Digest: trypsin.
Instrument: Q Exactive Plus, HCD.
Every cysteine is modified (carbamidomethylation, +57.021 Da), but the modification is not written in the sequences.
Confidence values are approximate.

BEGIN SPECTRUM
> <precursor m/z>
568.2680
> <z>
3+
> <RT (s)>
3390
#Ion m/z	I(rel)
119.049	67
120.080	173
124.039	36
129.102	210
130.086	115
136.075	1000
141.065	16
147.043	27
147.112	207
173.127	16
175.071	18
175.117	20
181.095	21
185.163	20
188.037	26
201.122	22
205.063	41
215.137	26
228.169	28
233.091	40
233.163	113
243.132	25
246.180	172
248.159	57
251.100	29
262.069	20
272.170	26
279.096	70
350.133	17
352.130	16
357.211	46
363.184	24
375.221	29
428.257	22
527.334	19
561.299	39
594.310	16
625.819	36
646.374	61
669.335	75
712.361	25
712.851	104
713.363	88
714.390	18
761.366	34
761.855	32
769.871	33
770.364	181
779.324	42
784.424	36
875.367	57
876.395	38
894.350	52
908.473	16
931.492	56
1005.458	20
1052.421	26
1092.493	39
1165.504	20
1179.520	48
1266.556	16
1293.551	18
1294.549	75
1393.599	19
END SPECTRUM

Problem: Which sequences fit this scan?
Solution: YDSSQ(+0.98)GRFN(+0.98)GTIEVK - high, 99%

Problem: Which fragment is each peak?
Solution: y1 147.11, y2 246.18, y3 375.22, y6 646.37, y8 908.47, y10 2+ 561.30, y11 2+ 625.82, y12 2+ 669.34, y13 2+ 712.85, y14 2+ 770.36, b2 279.10, y1-H2O 129.10, y1-NH3 130.09, y2-H2O 228.17, y3-H2O 357.21, y14-NH3 2+ 761.86, a2 251.10, internal SS 175.07, internal TI 215.14, internal IE 243.13, imm F 120.08, imm Y 136.08

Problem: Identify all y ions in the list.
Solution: y1, y2, y3, y6, y8, y10, y11, y12, y13 and y14.